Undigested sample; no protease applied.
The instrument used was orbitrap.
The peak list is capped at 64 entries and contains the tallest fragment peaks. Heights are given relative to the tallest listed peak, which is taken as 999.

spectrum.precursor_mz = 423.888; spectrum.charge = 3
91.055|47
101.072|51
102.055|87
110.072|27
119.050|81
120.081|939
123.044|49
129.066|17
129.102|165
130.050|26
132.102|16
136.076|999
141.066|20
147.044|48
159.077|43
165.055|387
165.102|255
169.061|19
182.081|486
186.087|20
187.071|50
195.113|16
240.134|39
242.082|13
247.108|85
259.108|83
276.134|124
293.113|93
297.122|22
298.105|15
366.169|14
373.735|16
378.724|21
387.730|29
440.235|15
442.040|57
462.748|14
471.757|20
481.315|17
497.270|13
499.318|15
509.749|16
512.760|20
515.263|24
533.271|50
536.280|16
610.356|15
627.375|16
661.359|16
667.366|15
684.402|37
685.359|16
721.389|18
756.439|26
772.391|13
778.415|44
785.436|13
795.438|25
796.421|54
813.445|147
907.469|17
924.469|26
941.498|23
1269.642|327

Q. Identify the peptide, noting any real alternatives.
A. FQKEKIQGEY
ID confidence: high
Not ruled out: none

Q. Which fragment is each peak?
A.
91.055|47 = unassigned
101.072|51 = imm Q
102.055|87 = imm E
110.072|27 = unassigned
119.050|81 = unassigned
120.081|939 = imm F
123.044|49 = unassigned
129.066|17 = unassigned
129.102|165 = unassigned
130.050|26 = unassigned
132.102|16 = unassigned
136.076|999 = imm Y
141.066|20 = unassigned
147.044|48 = unassigned
159.077|43 = internal GE-CO
165.055|387 = unassigned
165.102|255 = unassigned
169.061|19 = internal GE-H2O
182.081|486 = y1
186.087|20 = internal QG
187.071|50 = internal GE
195.113|16 = unassigned
240.134|39 = unassigned
242.082|13 = unassigned
247.108|85 = unassigned
259.108|83 = b2-NH3
276.134|124 = b2
293.113|93 = y2-H2O
297.122|22 = unassigned
298.105|15 = unassigned
366.169|14 = unassigned
373.735|16 = unassigned
378.724|21 = b6-H2O²⁺
387.730|29 = b6²⁺
440.235|15 = unassigned
442.040|57 = unassigned
462.748|14 = unassigned
471.757|20 = b8-NH3²⁺
481.315|17 = unassigned
497.270|13 = unassigned
499.318|15 = unassigned
509.749|16 = unassigned
512.760|20 = unassigned
515.263|24 = b4-H2O
533.271|50 = b4
536.280|16 = b9-NH3²⁺
610.356|15 = unassigned
627.375|16 = unassigned
661.359|16 = b5
667.366|15 = unassigned
684.402|37 = unassigned
685.359|16 = unassigned
721.389|18 = unassigned
756.439|26 = b6-H2O
772.391|13 = unassigned
778.415|44 = unassigned
785.436|13 = unassigned
795.438|25 = unassigned
796.421|54 = unassigned
813.445|147 = unassigned
907.469|17 = unassigned
924.469|26 = unassigned
941.498|23 = unassigned
1269.642|327 = p